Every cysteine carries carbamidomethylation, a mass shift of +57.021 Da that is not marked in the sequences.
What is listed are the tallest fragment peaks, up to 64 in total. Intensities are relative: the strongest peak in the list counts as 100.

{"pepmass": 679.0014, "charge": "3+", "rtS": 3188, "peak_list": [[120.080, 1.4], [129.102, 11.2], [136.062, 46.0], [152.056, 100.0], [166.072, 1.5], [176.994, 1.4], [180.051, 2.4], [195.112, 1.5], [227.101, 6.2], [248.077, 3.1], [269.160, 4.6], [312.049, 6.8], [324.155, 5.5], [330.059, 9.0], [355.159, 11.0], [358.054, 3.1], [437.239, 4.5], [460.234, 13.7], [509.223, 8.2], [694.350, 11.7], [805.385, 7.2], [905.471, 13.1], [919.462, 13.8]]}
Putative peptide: KVPEQPPELPQLDS[+79.9663]QHL
Match confidence: probable
Lower-ranked matches: none in contention
Formula: C87H140N23O31P; Calculated monoisotopic mass: 2033.9823 Da; Precursor error: +0.0 ppm; Explained intensity: 30%; Cleavages seen: 3 of 16; From protein: Nucleobindin-1 (Nucb1, Q02819); Protein's organism: Mus musculus; Order not fixed by the main ion series: K1-E8, P10-Q15, H16-L17
Marked peaks: 269.160: y2; 324.155: int. PPE; 355.159: int. PEQ; 437.239: b4-NH3; 460.234: y8-H3PO4^2; 509.223: y8^2; 694.350: y6-H3PO4; 905.471: b8; 919.462: y8-H3PO4

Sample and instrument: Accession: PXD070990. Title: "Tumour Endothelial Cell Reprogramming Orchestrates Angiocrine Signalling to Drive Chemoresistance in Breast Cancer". Sample organism: Mus musculus. Cells lysed in 8 M urea, reduced, alkylated, trypsin-bead digested, C18 desalted; phosphopeptides enriched with TiO2; label-free LC-MS/MS on Q Exactive, Mascot search, Pescal quantification. Conditions of this sample: strain: MMTV-PyMT tumour-derived cancer cells; material: cultured tumour epithelial cells; time: 2 days; extract: phosphopeptides (TiO2 enrichment). Proteins were proteolysed with trypsin. Acquired on Q Exactive.